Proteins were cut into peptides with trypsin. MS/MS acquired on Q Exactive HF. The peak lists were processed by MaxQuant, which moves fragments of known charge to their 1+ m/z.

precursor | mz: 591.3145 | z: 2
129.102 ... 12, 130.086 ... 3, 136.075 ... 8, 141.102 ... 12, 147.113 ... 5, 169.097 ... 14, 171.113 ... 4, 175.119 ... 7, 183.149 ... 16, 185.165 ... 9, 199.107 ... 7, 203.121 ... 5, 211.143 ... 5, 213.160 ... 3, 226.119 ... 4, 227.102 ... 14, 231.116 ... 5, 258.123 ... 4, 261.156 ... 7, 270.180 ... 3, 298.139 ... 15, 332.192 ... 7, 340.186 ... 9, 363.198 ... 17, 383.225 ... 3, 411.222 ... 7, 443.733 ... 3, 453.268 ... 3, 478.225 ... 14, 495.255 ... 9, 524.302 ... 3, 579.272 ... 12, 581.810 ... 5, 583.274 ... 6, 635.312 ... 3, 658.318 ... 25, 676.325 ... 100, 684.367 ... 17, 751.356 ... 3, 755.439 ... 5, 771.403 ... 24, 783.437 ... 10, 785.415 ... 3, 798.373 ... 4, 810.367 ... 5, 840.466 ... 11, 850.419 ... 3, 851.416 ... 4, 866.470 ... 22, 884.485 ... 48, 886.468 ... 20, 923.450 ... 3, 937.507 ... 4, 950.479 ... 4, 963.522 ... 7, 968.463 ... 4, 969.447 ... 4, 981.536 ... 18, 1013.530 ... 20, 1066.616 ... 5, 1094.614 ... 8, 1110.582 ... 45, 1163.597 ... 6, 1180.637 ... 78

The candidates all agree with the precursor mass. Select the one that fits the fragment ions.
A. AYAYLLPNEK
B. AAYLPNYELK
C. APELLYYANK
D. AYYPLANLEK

Best fit: C
Count the b and y ions that match: 2 for A, 2 for B, 13 for C and 2 for D.

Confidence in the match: almost certain, 99%
Fragment ions:
ion	m/z
y7	884.485
y9	1110.582
y5	658.318
y6	771.403
y8	1013.530
b3	298.139
y4-17	478.225
b2	169.097
y1-18	129.102
a2	141.102
y4	495.255
PEL internal	340.186
imm. Y	136.075
b4	411.222
y3	332.192
y2	261.156
y1	147.113
a4	383.225
PELL internal	453.268
y1-17	130.086
b5	524.302